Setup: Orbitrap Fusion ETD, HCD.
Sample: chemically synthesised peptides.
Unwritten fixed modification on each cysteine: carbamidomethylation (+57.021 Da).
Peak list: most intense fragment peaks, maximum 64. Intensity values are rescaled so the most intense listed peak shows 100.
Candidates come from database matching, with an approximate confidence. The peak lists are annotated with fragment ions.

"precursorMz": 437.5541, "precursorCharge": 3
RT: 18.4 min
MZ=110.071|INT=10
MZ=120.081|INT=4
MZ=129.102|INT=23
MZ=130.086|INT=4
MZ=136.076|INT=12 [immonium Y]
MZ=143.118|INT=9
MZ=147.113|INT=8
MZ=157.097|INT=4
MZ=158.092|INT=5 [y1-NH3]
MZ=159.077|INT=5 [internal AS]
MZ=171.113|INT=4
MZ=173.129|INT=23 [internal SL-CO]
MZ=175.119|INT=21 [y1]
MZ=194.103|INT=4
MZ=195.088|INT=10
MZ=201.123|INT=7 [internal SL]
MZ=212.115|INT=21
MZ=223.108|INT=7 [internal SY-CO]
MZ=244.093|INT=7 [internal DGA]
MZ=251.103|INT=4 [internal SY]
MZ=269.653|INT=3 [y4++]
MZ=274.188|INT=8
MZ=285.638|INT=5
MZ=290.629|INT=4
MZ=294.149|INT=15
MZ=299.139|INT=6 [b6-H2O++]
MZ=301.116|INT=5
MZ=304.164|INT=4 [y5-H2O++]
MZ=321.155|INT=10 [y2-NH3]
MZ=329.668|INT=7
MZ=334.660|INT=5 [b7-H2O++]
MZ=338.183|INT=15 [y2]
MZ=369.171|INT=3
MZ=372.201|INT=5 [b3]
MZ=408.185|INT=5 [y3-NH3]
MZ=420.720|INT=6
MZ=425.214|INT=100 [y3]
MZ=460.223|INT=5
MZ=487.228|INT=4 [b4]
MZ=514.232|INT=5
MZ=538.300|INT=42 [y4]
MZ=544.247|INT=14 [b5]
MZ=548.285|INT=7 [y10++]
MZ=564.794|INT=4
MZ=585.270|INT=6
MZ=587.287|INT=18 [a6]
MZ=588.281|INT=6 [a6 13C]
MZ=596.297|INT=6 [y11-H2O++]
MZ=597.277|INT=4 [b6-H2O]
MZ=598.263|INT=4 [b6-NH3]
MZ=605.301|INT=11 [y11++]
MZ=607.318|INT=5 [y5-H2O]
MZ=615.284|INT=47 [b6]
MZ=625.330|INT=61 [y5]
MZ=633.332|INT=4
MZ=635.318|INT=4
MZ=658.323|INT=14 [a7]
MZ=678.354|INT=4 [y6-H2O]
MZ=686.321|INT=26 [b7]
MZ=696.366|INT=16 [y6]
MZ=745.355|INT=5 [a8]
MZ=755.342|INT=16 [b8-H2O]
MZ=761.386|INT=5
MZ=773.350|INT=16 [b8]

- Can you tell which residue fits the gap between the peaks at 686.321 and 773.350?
  The spacing comes out at 87.029. That corresponds to serine (S), residue mass 87.032.

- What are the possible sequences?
    TNRDGAASLSYR (confidence 99%)

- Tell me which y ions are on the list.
  y1, y2, y3, y4, y5, y6, y10 and y11.

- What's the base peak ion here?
  m/z 425.214 = y3; the last 3 residues (SYR), charge 1+.

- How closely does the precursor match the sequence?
  The mass error is +2.3 ppm, as the calculated m/z is 437.5531.